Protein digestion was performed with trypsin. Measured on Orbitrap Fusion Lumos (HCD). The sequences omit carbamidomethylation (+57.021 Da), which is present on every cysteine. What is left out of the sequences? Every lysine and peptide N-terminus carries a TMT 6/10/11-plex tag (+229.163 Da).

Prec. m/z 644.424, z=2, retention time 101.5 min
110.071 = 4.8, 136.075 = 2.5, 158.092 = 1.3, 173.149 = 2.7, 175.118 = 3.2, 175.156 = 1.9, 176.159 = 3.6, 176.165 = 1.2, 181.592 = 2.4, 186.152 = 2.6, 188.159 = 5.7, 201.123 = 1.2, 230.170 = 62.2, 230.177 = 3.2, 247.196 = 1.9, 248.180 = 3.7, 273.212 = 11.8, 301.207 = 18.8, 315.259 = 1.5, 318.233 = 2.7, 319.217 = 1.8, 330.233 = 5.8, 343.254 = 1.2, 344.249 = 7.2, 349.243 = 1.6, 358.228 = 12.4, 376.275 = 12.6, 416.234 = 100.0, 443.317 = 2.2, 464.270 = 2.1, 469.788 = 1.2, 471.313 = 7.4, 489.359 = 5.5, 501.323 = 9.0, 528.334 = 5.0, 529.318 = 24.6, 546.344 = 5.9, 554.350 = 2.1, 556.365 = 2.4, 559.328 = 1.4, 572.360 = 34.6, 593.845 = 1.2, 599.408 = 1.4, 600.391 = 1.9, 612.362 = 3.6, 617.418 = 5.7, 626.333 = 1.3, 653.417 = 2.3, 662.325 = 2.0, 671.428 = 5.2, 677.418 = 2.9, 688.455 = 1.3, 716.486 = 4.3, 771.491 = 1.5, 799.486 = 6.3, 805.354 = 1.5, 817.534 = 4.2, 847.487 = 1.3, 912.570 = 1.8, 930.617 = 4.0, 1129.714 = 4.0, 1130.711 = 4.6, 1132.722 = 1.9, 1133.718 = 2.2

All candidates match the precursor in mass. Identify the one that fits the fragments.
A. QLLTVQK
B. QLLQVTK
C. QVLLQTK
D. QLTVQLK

Option D. Matched b and y ions: 6 for A, 6 for B, 4 for C and 12 for D.

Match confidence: 99%
Ion assignments: 376.275 is y1 | 489.359 is y2 | 617.418 is y3 | 716.486 is y4 | 817.534 is y5 | 930.617 is y6 | 358.228 is b1 | 471.313 is b2 | 572.360 is b3 | 671.428 is b4 | 799.486 is b5 | 912.570 is b6 | 599.408 is y3-H2O | 600.391 is y3-NH3 | 554.350 is b3-H2O | 653.417 is b4-H2O | 330.233 is a1 | 443.317 is a2 | 771.491 is a5 | 230.170 is cleaved tag